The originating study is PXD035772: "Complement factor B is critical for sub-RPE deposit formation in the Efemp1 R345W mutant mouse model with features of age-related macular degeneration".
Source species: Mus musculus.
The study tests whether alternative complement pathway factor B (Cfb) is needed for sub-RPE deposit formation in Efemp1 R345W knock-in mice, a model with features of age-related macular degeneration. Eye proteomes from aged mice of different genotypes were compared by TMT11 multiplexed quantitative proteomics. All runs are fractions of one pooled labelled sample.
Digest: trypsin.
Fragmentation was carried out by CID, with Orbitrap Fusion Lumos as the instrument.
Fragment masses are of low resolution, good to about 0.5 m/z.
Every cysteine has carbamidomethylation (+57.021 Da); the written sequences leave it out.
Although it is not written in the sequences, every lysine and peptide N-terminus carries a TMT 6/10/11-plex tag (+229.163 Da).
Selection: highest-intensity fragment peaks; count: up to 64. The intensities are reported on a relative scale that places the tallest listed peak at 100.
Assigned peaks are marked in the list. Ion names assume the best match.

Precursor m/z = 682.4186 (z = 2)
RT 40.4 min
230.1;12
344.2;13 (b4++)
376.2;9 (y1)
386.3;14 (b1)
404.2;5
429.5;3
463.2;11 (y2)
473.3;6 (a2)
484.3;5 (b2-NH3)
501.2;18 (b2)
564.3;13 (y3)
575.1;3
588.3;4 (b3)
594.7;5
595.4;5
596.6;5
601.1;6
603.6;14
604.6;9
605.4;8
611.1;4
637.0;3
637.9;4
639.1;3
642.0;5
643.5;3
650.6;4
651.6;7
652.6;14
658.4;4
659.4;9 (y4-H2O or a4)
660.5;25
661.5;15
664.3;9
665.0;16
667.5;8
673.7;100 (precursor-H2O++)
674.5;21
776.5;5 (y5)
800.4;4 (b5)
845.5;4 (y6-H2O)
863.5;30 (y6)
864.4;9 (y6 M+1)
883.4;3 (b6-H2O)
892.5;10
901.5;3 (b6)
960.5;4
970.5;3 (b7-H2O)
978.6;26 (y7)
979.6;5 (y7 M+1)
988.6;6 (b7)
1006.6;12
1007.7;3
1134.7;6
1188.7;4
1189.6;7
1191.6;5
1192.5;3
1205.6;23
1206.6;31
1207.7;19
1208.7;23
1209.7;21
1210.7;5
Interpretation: RDSVLTSK, probability 99%
PTMs: only the fixed ones | Protein match: DnaJ homolog subfamily C member 8 (Dnajc8, Q6NZB0) | Residues: 33-40 | Precursor neutral mass: 1362.823 Da | Stretches of unproven order: none